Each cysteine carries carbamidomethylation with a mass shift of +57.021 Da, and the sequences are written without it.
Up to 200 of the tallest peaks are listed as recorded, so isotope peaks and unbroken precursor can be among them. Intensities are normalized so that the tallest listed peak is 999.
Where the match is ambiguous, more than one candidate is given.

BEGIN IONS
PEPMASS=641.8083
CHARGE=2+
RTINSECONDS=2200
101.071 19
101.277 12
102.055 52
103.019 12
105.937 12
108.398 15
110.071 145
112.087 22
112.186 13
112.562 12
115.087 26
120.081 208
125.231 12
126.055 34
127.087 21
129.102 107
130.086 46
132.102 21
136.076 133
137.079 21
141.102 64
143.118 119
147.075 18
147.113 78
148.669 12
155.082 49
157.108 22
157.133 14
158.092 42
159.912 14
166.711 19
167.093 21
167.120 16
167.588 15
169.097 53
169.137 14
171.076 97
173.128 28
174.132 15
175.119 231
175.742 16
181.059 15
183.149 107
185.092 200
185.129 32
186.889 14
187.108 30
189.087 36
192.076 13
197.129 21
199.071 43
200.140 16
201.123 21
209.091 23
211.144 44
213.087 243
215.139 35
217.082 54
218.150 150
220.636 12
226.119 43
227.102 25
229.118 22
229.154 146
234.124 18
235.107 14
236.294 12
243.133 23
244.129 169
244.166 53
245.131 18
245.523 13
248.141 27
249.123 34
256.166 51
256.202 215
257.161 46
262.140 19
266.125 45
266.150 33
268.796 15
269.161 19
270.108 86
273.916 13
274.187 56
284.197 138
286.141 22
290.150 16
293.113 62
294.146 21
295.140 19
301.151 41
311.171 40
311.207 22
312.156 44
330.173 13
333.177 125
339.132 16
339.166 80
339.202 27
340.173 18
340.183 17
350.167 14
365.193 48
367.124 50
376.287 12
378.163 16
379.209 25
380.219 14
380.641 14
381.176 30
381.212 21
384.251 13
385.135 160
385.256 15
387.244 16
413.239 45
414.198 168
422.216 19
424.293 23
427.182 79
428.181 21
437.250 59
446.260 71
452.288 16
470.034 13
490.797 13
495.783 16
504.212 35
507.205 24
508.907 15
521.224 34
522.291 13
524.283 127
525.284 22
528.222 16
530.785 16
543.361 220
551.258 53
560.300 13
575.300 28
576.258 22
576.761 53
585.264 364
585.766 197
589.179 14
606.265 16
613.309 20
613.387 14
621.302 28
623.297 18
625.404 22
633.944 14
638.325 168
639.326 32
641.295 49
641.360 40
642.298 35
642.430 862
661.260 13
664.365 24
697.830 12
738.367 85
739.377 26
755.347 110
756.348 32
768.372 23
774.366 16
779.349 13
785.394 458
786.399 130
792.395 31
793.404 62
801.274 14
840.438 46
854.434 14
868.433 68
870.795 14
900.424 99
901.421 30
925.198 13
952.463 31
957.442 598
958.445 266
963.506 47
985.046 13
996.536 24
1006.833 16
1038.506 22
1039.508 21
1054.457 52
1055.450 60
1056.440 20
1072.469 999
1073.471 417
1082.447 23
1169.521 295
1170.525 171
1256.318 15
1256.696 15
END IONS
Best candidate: IPDGDFNSYVR
ID confidence: 99%
Modified residues: none
Share of listed intensity explained: 48%
Fragment annotation: immonium R-NH3 at 112.087, immonium F at 120.081, immonium Y at 136.076, immonium Y iso1 at 137.079, y1-H2O at 157.108, y1-NH3 at 158.092, y1 at 175.119, a2 at 183.149, internal-PD-CO at 185.092, b2 at 211.144, internal-PD at 213.087, y2-NH3 at 257.161, internal-PDG at 270.108, y2 at 274.187, internal-PDGD at 385.135, y3 at 437.250, y4 at 524.283, y4 iso1 at 525.284, y9-NH3²⁺ at 528.222, y10-H2O²⁺ at 576.258, y10²⁺ at 585.264, y10²⁺ iso1 at 585.766, y5-NH3 at 621.302, y5 at 638.325, y5 iso1 at 639.326, y6-NH3 at 768.372, y6 at 785.394, y6 iso1 at 786.399, y7 at 900.424, y7 iso1 at 901.421, y8 at 957.442, y8 iso1 at 958.445, y9-H2O at 1054.457, y9-NH3 at 1055.450, y9 at 1072.469, y9 iso1 at 1073.471, y10 at 1169.521, y10 iso1 at 1170.525

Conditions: The sample was prepared from Homo sapiens. Sample details: clinical group: histologically normal; time: adult; material: lung; extract: basic reversed-phase peptide fractionation; method: basic reversed-phase fractionation, LTQ Orbitrap Velos; fraction: 09. The method of fragmentation was HCD.